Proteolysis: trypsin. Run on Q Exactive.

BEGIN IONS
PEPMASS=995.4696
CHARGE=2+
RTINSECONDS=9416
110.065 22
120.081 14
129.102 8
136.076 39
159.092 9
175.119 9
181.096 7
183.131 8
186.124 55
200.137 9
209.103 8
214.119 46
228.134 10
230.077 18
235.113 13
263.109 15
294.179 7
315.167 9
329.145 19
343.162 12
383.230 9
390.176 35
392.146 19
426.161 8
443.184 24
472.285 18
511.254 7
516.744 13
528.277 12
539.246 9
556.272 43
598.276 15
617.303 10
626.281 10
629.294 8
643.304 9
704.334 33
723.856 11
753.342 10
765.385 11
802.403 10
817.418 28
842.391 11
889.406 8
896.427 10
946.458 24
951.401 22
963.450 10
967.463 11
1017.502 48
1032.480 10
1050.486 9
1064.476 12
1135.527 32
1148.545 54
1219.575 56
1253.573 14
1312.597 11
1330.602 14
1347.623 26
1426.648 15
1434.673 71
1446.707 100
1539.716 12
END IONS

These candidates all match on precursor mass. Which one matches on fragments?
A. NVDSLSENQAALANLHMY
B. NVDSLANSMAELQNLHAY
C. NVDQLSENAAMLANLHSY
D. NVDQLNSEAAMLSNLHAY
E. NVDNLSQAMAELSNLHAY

Answer: E, NVDNLSQAMAELSNLHAY.

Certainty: 0.99
Marked peaks: y13 1434.673, y11 1219.575, a2 186.124, y10 1148.545, y9 1017.502, b2 214.119, b5 556.272, Imm-Y 136.076, y3 390.176, y6 704.334, y7 817.418, y12 1347.623, y8 946.458, b4 443.184, b3 329.145, int DN 230.077, y12-NH3 1330.602, a5 528.277, int DNL 343.162, b8 842.391, y5 617.303, b17-NH3++ 896.427, b6-NH3 626.281, int NL 228.134, int NL-CO 200.137, b6 643.304, b5-NH3 539.246, int NLS 315.167, int HA 209.103, b4-NH3 426.161